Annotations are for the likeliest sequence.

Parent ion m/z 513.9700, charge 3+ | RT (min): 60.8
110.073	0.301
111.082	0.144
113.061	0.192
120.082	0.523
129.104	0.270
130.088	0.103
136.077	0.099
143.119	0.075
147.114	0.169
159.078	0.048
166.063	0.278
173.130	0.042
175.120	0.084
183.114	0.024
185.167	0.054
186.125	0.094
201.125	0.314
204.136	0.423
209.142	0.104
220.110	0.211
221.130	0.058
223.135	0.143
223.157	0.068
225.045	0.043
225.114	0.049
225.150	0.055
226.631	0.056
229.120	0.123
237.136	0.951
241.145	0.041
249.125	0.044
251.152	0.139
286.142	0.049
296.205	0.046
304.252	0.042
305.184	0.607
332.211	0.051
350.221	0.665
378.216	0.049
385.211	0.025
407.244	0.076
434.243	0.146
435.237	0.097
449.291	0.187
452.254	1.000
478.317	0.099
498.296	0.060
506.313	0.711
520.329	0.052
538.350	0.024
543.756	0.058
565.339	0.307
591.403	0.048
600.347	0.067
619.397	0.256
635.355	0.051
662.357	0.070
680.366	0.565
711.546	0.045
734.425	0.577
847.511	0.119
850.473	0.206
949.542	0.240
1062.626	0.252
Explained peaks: 110.073 -> Imm-H, 120.082 -> Imm-F, 129.104 -> y1-18, 130.088 -> y1-17, 147.114 -> y1, 159.078 -> internal-TG, 186.125 -> y2-18, 201.125 -> internal-ID-28, 204.136 -> y2, 209.142 -> internal-VH-28, 221.130 -> internal-FT-28, 223.157 -> internal-HL-28, 226.631 -> y4(2+), 229.120 -> internal-ID, 237.136 -> internal-VH, 249.125 -> internal-FT, 251.152 -> internal-HL, 286.142 -> internal-GID, 305.184 -> y3, 350.221 -> internal-VHL, 385.211 -> internal-VGID, 407.244 -> internal-HLVG, 434.243 -> y4-18, 449.291 -> internal-VHLV, 452.254 -> y4, 478.317 -> internal-KVHL, 565.339 -> y5, 600.347 -> y11(2+), 662.357 -> y6-18, 680.366 -> y6, 850.473 -> y8, 949.542 -> y9, 1062.626 -> y10
Interpretation: (ac)-AKVHLVGIDIFTGK
ID confidence: very likely
Molecular formula: C72H118N18O19
Monoisotopic mass: 1538.8821 Da
Error: +4.0 ppm
Cleavages seen: 10 of 13
Precursor neutral mass: 1538.888 Da
Stretches of unproven order: A1-V3, G7-I8

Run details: Derived from Homo sapiens. Experimental condition: strain: HEK293; material: cells; fraction: 03. Fragmentation: HCD.